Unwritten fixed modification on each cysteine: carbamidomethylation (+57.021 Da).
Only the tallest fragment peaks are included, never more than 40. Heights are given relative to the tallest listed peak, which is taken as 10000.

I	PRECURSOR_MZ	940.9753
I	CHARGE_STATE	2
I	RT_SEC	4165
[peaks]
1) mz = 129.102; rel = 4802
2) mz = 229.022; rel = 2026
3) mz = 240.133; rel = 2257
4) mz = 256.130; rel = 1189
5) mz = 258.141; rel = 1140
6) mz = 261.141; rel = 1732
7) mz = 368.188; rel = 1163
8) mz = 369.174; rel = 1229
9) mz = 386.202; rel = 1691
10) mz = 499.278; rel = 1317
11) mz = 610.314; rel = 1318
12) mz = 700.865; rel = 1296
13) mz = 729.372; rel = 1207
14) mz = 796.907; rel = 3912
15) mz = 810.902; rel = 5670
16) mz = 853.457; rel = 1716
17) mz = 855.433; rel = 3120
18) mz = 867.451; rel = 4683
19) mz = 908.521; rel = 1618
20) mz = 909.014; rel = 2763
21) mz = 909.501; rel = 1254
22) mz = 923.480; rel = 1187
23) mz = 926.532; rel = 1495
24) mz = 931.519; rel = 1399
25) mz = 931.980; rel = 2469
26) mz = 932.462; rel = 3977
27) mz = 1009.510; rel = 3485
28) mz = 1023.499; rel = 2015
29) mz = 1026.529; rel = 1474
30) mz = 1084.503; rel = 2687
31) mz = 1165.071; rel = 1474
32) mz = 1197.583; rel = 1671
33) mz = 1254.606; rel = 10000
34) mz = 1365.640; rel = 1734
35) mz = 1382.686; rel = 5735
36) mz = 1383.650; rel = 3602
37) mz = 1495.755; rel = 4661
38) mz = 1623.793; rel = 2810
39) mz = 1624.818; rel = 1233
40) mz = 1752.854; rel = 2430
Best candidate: KEQLQGLNDRFAGYIE
Reliability: secure, 99%
Formula: C83H129N23O27; Intensity explained: 69%; Backbone bonds with an ion: 12 of 15; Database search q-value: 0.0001; Source protein: Neurofilament medium polypeptide (NEFM, P07197); Protein's organism: Homo sapiens; Neutral mass: 1879.936 Da
Matched peaks:
240.133	b2-H2O
258.141	b2
261.141	y2
368.188	b3-H2O
369.174	b3-NH3
386.202	b3
499.278	b4
610.314	b5-NH3
700.865	b12++
729.372	b13++
810.902	b14++
855.433	y7
867.451	b15++
931.980	p-H2O++
932.462	p-NH3++
1009.510	b9-NH3
1026.529	b9
1084.503	y9
1197.583	y10
1254.606	y11
1365.640	y12-NH3
1382.686	y12
1495.755	y13
1623.793	y14
1752.854	y15

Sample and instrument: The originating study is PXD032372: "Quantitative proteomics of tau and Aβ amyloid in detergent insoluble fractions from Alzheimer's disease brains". Organism of origin: Homo sapiens. Conditions of this sample: material: frontal cortex; clinical group: Alzheimer's disease. Cleaved with Lys-N. MS/MS on Orbitrap Eclipse, fragmentation by HCD.